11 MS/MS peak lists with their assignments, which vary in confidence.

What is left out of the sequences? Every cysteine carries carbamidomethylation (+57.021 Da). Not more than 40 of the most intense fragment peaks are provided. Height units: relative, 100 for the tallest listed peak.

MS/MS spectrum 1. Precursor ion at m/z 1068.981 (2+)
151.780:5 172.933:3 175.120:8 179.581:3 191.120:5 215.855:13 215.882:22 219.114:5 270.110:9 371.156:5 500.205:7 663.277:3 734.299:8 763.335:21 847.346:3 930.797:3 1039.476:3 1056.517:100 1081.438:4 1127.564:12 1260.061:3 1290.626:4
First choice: FAEPGDTEYAPPVPTCETR
Probability: 90%
Lower-ranked matches: none
Cleavages seen: 6 of 18
Interpreted peaks: y1 (175.120) | a2 (191.120) | b2 (219.114) | internal PGD (270.110) | internal PGDT (371.156) | internal PGDTE (500.205) | y6 (763.335) | b8 (847.346) | y9-NH3 (1039.476) | y9 (1056.517) | b10 (1081.438) | y10 (1127.564) | y11 (1290.626)

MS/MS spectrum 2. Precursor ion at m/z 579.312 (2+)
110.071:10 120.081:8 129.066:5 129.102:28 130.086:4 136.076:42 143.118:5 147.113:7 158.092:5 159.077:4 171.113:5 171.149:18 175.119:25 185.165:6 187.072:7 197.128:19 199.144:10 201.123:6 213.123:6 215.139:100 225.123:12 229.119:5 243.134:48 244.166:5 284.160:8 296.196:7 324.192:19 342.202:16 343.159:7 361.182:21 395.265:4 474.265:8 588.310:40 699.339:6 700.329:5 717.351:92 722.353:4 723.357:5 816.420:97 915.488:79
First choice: EIVVENIGER
Probability: 99%
Lower-ranked matches: none
Cleavages seen: 7 of 9
Interpreted peaks: internal IG-CO (143.118) | y1-NH3 (158.092) | internal GE-CO (159.077) | internal IG (171.113) | internal VV-CO (171.149) | y1 (175.119) | internal GE (187.072) | internal VV (199.144) | internal VE-CO (201.123) | a2 (215.139) | b2-H2O (225.123) | internal VE (229.119) | b2 (243.134) | b3-H2O (324.192) | b3 (342.202) | internal VEN (343.159) | y3 (361.182) | y4 (474.265) | y5 (588.310) | y6-H2O (699.339) | y6-NH3 (700.329) | y6 (717.351) | y7 (816.420) | y8 (915.488)

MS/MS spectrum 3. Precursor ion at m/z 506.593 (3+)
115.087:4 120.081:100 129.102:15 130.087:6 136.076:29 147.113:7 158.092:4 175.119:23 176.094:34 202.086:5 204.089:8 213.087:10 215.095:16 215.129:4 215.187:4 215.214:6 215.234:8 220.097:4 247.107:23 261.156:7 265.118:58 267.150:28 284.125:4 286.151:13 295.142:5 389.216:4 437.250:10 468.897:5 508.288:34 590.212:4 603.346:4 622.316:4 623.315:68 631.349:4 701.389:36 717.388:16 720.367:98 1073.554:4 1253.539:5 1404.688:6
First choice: IPSM[+15.9949]EEIADRVNK
Probability: 90%
Lower-ranked matches: none
Cleavages seen: 5 of 12
Interpreted peaks: y1-H2O (129.102) | y1-NH3 (130.087) | y1 (147.113) | y2 (261.156) | y12 3+ (468.897) | y5 (631.349) | y9 (1073.554) | y12 (1404.688)

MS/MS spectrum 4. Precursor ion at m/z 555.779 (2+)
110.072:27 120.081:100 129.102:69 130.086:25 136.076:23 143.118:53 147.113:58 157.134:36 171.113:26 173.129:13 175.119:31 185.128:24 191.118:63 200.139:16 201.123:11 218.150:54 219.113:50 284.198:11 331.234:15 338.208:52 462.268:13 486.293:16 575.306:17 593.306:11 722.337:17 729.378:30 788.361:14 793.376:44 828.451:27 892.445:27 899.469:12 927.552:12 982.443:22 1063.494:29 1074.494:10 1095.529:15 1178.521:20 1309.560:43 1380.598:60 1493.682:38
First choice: AFVAM[+15.9949]GELEK
Probability: 99%
Lower-ranked matches: none
Cleavages seen: 5 of 9
Interpreted peaks: immonium F (120.081) | y1-H2O (129.102) | y1-NH3 (130.086) | y1 (147.113) | a2 (191.118) | b2 (219.113) | y5 (575.306) | y6 (722.337) | y7-CH4SO (729.378) | y7 (793.376) | y8-CH4SO (828.451) | y8 (892.445)

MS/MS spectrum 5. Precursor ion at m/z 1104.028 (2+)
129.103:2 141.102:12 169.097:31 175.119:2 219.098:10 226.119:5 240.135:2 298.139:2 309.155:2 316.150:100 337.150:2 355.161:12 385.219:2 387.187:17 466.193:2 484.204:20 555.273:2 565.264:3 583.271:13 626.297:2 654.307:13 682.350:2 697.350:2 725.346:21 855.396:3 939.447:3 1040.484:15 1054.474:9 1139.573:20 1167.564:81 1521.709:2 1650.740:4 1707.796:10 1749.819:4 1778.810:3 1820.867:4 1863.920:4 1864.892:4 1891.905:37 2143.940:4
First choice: LDRPAEGDEAIPGAEEVAAPAE
Probability: 90%
Lower-ranked matches: none
Cleavages seen: 9 of 21
Interpreted peaks: internal PA-CO (141.102) | internal PA (169.097) | y2 (219.098) | internal PGA (226.119) | internal AAP (240.135) | y3-H2O (298.139) | y3 (316.150) | internal PAEG (355.161) | b3 (385.219) | y4 (387.187) | internal PGAEE (484.204) | internal PGAEEV (583.271) | b6 (682.350) | y11 (1040.484) | b10 (1054.474) | a11 (1139.573) | b11 (1167.564) | b15 (1521.709) | b17 (1749.819) | b18 (1820.867) | b19 (1891.905)

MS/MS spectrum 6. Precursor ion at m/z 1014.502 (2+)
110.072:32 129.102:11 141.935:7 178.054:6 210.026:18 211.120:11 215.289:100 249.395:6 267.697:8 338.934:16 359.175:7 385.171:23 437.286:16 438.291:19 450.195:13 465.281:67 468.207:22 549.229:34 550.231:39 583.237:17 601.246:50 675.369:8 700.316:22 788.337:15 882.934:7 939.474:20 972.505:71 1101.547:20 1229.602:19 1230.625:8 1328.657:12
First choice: [-17.0265]-QTATTDVVQEPEAKGEVSR
Probability: 90%
Lower-ranked matches: none
Cleavages seen: 7 of 18
Interpreted peaks: b4 (385.171) | b5-H2O (468.207) | b6-H2O (583.237) | b6 (601.246) | y6 (675.369) | b7 (700.316) | y9 (972.505) | y10 (1101.547) | y11 (1229.602) | y12 (1328.657)

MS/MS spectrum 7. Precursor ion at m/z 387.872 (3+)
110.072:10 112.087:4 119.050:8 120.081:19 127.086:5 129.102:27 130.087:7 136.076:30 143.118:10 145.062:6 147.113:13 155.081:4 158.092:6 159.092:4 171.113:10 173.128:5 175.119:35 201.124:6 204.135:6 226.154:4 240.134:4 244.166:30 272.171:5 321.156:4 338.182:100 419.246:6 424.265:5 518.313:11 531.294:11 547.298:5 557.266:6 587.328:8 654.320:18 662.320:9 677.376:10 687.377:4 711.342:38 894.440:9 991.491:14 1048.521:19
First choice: IGPGDRIDYR
Probability: 99%
Lower-ranked matches: none
Cleavages seen: 5 of 9
Interpreted peaks: immonium R-NH3 (112.087) | internal GP-CO (127.086) | immonium Y (136.076) | a2 (143.118) | internal GP (155.081) | y1-NH3 (158.092) | b2 (171.113) | y1 (175.119) | y2-NH3 (321.156) | y2 (338.182) | internal PGDRID (654.320) | y7 (894.440) | y8 (991.491) | y9 (1048.521)

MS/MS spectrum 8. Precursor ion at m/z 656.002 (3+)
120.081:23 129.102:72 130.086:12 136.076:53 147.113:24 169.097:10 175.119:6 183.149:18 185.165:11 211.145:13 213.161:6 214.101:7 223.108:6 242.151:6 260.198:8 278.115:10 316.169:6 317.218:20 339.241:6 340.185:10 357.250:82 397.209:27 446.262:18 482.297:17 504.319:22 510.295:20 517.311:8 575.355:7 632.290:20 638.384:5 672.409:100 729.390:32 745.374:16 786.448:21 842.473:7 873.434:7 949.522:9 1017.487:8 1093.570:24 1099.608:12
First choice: MKGPSMLQGSYNPAFPLK
Probability: 99%
Lower-ranked matches: none
Cleavages seen: 11 of 17
Interpreted peaks: immonium F (120.081) | y1-H2O (129.102) | y1-NH3 (130.086) | immonium Y (136.076) | y1 (147.113) | internal PA (169.097) | internal PL-CO (183.149) | internal PL (211.145) | internal LQ (242.151) | y2 (260.198) | internal YN (278.115) | y3-H2O (339.241) | y3 (357.250) | y4 (504.319) | y5 (575.355) | b6 (632.290) | y6 (672.409) | b7 (745.374) | y7 (786.448) | b8 (873.434) | y8 (949.522) | b10 (1017.487) | y10 (1093.570)

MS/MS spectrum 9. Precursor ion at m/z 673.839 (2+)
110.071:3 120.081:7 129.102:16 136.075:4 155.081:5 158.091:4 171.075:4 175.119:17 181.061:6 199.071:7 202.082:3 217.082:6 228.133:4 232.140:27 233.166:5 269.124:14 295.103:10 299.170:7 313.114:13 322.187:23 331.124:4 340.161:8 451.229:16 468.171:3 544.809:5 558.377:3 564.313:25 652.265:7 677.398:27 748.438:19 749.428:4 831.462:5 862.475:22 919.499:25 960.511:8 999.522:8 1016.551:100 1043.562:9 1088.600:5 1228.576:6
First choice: ESNPGNALLEFR
Probability: 99%
Lower-ranked matches: none
Cleavages seen: 10 of 11
Interpreted peaks: immonium F (120.081) | internal PG (155.081) | y1-NH3 (158.091) | y1 (175.119) | b2-H2O (199.071) | internal SN (202.082) | b2 (217.082) | internal NPG (269.124) | internal NAL (299.170) | b3-H2O (313.114) | y2 (322.187) | b3 (331.124) | internal PGNA (340.161) | y3 (451.229) | b5-NH3 (468.171) | y4 (564.313) | b7-H2O (652.265) | y5 (677.398) | y6 (748.438) | y7 (862.475) | y8 (919.499) | y9-NH3 (999.522) | y9 (1016.551)

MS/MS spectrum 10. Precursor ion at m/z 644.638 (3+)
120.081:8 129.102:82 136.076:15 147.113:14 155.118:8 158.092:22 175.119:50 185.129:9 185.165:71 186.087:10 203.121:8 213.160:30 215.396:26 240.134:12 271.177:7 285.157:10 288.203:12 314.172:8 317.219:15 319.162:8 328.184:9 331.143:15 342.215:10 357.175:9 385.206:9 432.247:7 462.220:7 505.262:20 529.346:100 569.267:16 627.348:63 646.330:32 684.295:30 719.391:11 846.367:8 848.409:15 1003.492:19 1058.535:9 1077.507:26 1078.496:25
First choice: KIGFDLDSDEKDSSYGR
Probability: 60%
Lower-ranked matches: none
Interpreted peaks: immonium F (120.081) | immonium Y (136.076) | y1-NH3 (158.092) | y1 (175.119) | y8-H2O 2+ (462.220) | y5 (569.267) | y6 (684.295)

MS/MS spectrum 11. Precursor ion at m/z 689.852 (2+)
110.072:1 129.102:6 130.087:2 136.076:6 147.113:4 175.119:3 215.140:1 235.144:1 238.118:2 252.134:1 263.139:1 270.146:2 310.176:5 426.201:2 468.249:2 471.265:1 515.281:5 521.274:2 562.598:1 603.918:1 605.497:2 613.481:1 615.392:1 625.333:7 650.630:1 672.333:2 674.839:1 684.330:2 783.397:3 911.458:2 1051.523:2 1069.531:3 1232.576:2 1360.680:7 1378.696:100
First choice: SPRDEVVQGTYK
Probability: 90%
Lower-ranked matches: none
Cleavages seen: 5 of 11
Interpreted peaks: y1-H2O (129.102) | y1-NH3 (130.087) | immonium Y (136.076) | y1 (147.113) | y2 (310.176) | y4 (468.249) | b6 (684.330) | b7 (783.397) | b8 (911.458) | b10-H2O (1051.523) | b10 (1069.531) | b11 (1232.576) | p (1378.696)

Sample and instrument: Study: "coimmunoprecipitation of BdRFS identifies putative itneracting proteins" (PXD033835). The sample was obtained from Brachypodium distachyon. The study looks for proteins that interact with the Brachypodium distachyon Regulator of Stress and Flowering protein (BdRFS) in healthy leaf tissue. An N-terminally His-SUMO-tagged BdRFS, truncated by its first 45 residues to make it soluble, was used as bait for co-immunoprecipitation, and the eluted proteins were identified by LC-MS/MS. The digest was prepared with trypsin. The mass spectrometer used for acquisition was Q Exactive HF. These are deconvoluted peaks, so an ion of higher charge, the precursor included, can appear at its 1+ m/z.